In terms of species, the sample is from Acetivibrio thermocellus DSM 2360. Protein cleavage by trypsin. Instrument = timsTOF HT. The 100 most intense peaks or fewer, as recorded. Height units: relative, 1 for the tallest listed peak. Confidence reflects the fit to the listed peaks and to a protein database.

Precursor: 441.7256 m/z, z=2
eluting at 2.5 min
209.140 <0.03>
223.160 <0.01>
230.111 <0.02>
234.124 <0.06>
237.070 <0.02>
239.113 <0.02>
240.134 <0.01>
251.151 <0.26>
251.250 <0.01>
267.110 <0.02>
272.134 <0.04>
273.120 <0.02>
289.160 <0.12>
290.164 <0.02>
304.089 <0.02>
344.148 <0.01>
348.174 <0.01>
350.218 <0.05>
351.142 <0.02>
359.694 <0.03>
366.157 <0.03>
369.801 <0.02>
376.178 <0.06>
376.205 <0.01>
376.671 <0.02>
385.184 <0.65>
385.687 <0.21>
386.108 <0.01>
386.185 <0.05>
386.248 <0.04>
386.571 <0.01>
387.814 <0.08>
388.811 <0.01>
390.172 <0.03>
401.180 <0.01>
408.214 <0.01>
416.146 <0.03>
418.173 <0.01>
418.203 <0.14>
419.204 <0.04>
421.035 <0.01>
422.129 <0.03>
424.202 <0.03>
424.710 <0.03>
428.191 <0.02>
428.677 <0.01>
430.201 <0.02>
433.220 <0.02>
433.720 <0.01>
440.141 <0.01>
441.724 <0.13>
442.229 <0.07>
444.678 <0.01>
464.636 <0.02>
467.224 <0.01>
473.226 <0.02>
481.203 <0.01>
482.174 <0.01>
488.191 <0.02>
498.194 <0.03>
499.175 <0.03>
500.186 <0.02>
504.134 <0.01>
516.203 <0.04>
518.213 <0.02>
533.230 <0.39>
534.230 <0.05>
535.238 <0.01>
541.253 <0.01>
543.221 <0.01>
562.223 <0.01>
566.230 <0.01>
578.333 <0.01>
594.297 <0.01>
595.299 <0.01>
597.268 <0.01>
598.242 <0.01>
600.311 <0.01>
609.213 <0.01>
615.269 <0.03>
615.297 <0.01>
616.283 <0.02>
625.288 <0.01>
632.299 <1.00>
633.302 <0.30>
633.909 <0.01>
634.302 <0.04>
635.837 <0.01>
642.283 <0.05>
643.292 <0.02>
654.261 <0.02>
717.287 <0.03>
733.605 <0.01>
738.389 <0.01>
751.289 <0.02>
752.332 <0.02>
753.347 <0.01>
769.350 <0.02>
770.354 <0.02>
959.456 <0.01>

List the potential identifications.
IHVDENR (prob. 0.98)

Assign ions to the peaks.
223.16 (a2) | 251.15 (b2) | 272.13 (y2-NH3) | 289.16 (y2) | 290.16 (y2 M+1) | 350.22 (b3) | 376.18 (y6-H2O^2+) | 376.67 (y6-NH3^2+) | 385.18 (y6^2+) | 385.69 (y6^2+ M+1) | 386.19 (y6^2+ M+2) | 401.18 (y3-NH3) | 418.20 (y3) | 419.20 (y3 M+1) | 433.22 (prec-NH3^2+) | 433.72 (prec-NH3^2+ M+1) | 441.72 (prec^2+) | 442.23 (prec^2+ M+1) | 481.20 (HVDE internal) | 516.20 (y4-NH3) | 533.23 (y4) | 534.23 (y4 M+1) | 535.24 (y4 M+2) | 594.30 (b5) | 615.27 (y5-NH3) | 632.30 (y5) | 633.30 (y5 M+1) | 634.30 (y5 M+2) | 752.33 (y6-NH3) | 769.35 (y6) | 770.35 (y6 M+1)

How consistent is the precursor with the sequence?
Error in ppm: +1.3 (calculated m/z 441.7250).

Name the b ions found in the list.
b2, b3 and b5.

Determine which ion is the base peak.
The m/z 632.299 peak is y5, meaning the last 5 residues (VDENR), charge 1+.

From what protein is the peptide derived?
Carbohydrate binding family 6 (Cthe_3012, A3DJS9), residues 83 to 89.